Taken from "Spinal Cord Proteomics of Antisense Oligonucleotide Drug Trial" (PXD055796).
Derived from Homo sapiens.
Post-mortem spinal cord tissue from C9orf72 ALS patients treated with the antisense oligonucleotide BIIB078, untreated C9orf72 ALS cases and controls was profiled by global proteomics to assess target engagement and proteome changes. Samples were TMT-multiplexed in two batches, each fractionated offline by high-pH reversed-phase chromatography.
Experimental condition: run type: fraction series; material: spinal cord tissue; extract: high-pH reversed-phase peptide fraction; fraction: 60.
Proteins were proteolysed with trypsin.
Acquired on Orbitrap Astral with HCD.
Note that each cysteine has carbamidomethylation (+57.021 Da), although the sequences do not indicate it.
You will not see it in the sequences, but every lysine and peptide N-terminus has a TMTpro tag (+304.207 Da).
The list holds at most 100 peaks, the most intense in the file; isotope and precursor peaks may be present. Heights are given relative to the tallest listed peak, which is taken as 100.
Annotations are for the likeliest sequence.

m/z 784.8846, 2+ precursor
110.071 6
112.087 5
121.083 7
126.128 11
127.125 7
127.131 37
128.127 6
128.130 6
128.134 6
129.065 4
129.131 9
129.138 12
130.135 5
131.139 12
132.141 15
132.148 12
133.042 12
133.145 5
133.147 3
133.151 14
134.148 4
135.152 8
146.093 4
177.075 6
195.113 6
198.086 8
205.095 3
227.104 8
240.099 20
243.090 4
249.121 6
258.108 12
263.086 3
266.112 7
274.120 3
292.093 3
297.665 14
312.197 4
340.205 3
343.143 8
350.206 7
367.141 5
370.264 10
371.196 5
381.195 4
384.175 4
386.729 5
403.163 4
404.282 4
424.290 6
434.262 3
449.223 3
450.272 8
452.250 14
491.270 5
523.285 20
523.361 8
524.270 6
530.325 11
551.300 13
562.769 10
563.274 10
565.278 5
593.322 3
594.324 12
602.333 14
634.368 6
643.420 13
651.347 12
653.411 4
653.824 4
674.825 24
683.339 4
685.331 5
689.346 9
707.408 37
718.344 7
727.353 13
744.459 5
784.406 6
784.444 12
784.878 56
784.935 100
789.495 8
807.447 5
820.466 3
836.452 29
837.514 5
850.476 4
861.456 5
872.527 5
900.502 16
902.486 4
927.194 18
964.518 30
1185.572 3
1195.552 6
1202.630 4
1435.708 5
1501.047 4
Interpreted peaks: 452.250 = b1, 523.285 = b2, 594.324 = b3, 707.408 = b4, 836.452 = b5, 964.518 = b6, 227.104 = y2-H2O, 530.325 = b3-CH4SO, 133.042 = imm C(cam), 126.128 = tag reporter, 127.125 = tag reporter, 127.131 = tag reporter, 128.127 = tag reporter, 128.130 = tag reporter, 128.134 = tag reporter, 129.131 = tag reporter, 129.138 = tag reporter, 130.135 = tag reporter, 131.139 = tag reporter, 132.141 = tag reporter, 132.148 = tag reporter, 133.145 = tag reporter, 133.147 = tag reporter, 133.151 = tag reporter, 134.148 = tag reporter, 135.152 = tag reporter
Possible identities:
* M(+15.99)AALEQCLSEP 99%
Modified residues: oxidation on M1
Molecular formula: C59[13C]7H110N14[15N]2O23S2
Calculated monoisotopic mass: 1567.7547 Da
Share of listed intensity explained: 34%
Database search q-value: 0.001
Source protein: Neurochondrin (NCDN, Q9UBB6)
Position in protein: 719-729
Order not shown by the fragments: C7-P11